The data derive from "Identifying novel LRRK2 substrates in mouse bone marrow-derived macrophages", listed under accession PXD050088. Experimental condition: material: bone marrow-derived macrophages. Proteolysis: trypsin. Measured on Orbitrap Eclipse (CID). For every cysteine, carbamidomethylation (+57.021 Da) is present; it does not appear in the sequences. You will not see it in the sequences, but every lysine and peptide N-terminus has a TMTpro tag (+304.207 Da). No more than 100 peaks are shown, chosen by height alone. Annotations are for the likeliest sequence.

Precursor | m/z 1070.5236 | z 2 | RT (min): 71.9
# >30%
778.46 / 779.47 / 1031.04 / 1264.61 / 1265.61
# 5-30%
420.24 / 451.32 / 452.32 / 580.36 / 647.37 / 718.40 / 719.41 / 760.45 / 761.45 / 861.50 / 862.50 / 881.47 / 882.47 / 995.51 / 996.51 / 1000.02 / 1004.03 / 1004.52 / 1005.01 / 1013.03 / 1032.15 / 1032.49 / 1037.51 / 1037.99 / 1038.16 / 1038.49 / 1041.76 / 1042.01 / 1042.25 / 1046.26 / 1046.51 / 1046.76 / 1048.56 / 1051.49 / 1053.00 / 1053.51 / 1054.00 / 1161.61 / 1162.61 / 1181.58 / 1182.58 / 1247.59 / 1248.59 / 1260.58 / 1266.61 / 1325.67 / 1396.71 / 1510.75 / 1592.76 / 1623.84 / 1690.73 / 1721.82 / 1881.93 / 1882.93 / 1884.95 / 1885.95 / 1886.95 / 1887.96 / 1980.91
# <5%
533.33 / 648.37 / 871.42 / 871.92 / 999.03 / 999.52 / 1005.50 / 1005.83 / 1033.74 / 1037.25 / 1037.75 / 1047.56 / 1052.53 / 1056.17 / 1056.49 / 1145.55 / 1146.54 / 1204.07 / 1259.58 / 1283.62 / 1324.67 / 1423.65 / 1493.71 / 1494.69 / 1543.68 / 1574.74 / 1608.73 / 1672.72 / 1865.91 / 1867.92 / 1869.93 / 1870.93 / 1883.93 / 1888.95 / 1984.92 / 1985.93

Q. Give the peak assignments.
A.
m/z 420.24: b1
m/z 451.32: y1
m/z 452.32: y1+i
m/z 533.33: b2
m/z 580.36: y2
m/z 647.37: b3
m/z 648.37: b3+i
m/z 718.40: b4
m/z 719.41: b4+i
m/z 760.45: y4-18
m/z 761.45: y4-18+i
m/z 778.46: y4
m/z 779.47: y4+i
m/z 861.50: y5-98
m/z 862.50: y5-98+i
m/z 881.47: b5
m/z 882.47: b5+i
m/z 995.51: b6
m/z 996.51: b6+i
m/z 1047.56: y7-98
m/z 1052.53: b7
m/z 1161.61: y8-98
m/z 1162.61: y8-98+i
m/z 1181.58: b8
m/z 1182.58: b8+i
m/z 1259.58: y8
m/z 1260.58: y8+i
m/z 1264.61: b9-98
m/z 1324.67: y9-98

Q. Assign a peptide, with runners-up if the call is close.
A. DINAYNGET(ph)PTEK (0.99)

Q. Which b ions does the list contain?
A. b1, b2, b3, b4, b5, b6, b7 and b8.

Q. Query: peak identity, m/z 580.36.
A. The signal at m/z 580.36 corresponds to y2, namely the last 2 residues (EK), charge 1+.